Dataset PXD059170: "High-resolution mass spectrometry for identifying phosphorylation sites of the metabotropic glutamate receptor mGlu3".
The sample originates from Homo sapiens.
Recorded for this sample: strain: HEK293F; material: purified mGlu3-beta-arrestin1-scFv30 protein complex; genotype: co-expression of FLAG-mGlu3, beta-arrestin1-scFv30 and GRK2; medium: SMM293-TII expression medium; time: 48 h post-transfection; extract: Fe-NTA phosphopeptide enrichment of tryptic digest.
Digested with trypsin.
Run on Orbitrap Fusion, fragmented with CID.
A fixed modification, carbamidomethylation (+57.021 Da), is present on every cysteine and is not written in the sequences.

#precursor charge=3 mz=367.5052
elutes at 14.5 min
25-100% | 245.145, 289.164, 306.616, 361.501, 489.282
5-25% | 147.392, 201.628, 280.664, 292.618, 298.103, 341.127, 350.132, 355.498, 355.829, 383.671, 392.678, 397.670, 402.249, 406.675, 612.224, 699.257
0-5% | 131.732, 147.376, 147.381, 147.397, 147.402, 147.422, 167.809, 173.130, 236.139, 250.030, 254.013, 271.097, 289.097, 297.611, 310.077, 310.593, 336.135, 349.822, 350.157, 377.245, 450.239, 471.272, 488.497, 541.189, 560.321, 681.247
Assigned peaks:
m/z 289.164: y2 +NR
m/z 402.249: y3 +I
m/z 201.628: y3 2+
m/z 489.282: y4 +S
m/z 245.145: y4 2+
m/z 560.321: y5 +A
m/z 280.664: y5 2+
m/z 541.189: b4
m/z 271.097: b4 2+
m/z 612.224: b5 +A
m/z 306.616: b5 2+
m/z 699.257: b6 +S
m/z 350.132: b6 2+
m/z 406.675: b7 2+ +I
m/z 471.272: y4-H2O
m/z 236.139: y4-H2O 2+
m/z 297.611: b5-H2O 2+
m/z 298.103: b5-NH3 2+
m/z 681.247: b6-H2O
m/z 341.127: b6-H2O 2+
m/z 397.670: b7-H2O 2+
m/z 361.501: parent-H2O 3+
Rank 1: NHECASINR
Conf.: 0.90
Other candidates: none in contention
Modifications: only the fixed ones
Chemical formula: C42H69N17O16S
Error: +9.9 ppm
Bond coverage: 4 of 8
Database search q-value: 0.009
Observed mass: 1099.494 Da
Specificity: one end was not made by the enzyme
Residues whose order the peaks leave open: N1-C4, N8-R9